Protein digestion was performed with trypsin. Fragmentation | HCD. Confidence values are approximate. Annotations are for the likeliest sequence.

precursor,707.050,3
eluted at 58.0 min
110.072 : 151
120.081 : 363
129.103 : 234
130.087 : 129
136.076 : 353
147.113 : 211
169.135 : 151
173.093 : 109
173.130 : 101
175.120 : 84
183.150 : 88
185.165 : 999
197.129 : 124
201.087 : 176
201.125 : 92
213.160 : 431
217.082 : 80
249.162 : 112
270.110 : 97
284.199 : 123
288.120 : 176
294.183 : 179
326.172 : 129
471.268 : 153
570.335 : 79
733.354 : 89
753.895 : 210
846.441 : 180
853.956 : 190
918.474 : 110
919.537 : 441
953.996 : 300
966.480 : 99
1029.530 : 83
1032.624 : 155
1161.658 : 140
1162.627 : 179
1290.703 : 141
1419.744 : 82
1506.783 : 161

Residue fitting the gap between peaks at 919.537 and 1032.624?
Taking the difference yields 113.087, in agreement with leucine or isoleucine (L/I), residue mass 113.084.

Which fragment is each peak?
147.113 (y1 +K), 294.183 (y2 +F), 919.537 (y8), 1032.624 (y9 +I), 1161.658 (y10 +E), 1290.703 (y11 +E), 1419.744 (y12 +E), 1506.783 (y13 +S), 753.895 (y13^2+), 853.956 (y15^2+ +SL), 918.474 (y16^2+ +E), 953.996 (y17^2+ +A), 213.160 (b2 +VI), 284.199 (b3 +A), 129.103 (y1-H2O), 130.087 (y1-NH3), 185.165 (a2), 173.093 (int AE-CO), 173.130 (int SL-CO), 201.087 (int AE), 201.125 (int SL), 217.082 (int ES), 270.110 (int AES-H2O), 288.120 (int AES), 120.081 (imm(F))

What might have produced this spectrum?
VIAESLSEEEIGGLRELFK, probability 0.99

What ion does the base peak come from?
It is a2 at m/z 185.165: the first 2 residues (VI), charge 1+, minus CO.

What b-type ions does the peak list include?
b2 and b3.